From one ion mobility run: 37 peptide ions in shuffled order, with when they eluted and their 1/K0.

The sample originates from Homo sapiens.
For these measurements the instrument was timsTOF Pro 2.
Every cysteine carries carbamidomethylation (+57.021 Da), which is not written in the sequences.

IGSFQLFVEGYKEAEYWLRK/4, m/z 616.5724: 49.5 min, 1/K0 0.848
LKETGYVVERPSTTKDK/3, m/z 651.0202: 17.9 min, 1/K0 0.853
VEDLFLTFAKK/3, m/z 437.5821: 36.9 min, 1/K0 0.739
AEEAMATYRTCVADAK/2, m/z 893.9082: 23.0 min, 1/K0 1.125
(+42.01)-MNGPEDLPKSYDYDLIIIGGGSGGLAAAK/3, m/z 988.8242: 46.3 min, 1/K0 1.162
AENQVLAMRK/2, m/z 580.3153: 19.6 min, 1/K0 0.882
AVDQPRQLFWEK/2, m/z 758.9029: 30.1 min, 1/K0 1.022
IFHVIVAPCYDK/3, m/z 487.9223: 31.3 min, 1/K0 0.735
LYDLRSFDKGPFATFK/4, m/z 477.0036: 38.2 min, 1/K0 0.786
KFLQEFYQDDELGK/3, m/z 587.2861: 32.8 min, 1/K0 0.763
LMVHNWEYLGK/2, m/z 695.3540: 30.9 min, 1/K0 1.018
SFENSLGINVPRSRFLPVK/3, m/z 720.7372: 35.0 min, 1/K0 0.942
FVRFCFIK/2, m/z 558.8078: 33.5 min, 1/K0 0.913
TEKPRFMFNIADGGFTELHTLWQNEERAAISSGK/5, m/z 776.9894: 44.2 min, 1/K0 1.027
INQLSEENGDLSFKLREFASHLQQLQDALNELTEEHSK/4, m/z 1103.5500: 51.3 min, 1/K0 1.220
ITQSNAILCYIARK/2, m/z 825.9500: 33.7 min, 1/K0 1.099
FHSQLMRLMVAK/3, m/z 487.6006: 29.4 min, 1/K0 0.764
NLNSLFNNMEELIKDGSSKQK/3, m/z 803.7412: 44.2 min, 1/K0 1.025
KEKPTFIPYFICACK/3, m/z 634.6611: 34.5 min, 1/K0 0.839
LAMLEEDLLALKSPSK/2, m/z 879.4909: 39.8 min, 1/K0 1.130
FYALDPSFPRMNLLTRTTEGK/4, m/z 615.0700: 39.3 min, 1/K0 0.897
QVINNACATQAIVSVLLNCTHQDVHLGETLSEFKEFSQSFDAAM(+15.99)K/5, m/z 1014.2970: 52.8 min, 1/K0 1.154
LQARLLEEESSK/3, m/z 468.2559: 23.7 min, 1/K0 0.754
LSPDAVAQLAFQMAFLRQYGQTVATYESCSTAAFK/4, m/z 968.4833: 53.7 min, 1/K0 1.113
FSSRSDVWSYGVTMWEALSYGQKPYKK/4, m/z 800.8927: 44.2 min, 1/K0 0.975
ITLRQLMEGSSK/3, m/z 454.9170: 32.5 min, 1/K0 0.724
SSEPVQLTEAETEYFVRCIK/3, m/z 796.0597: 41.0 min, 1/K0 0.990
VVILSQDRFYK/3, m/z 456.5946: 28.7 min, 1/K0 0.740
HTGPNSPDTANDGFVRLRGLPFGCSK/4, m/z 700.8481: 32.3 min, 1/K0 0.926
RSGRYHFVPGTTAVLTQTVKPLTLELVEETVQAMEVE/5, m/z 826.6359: 51.0 min, 1/K0 0.925
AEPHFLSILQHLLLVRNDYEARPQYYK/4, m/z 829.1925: 45.1 min, 1/K0 1.014
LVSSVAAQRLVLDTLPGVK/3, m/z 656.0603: 39.4 min, 1/K0 0.904
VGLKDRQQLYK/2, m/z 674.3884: 18.6 min, 1/K0 0.950
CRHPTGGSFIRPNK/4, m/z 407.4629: 15.1 min, 1/K0 0.754
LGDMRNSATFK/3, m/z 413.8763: 21.4 min, 1/K0 0.730
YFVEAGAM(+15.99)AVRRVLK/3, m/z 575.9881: 31.7 min, 1/K0 0.852
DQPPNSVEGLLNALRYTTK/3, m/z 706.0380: 45.0 min, 1/K0 0.965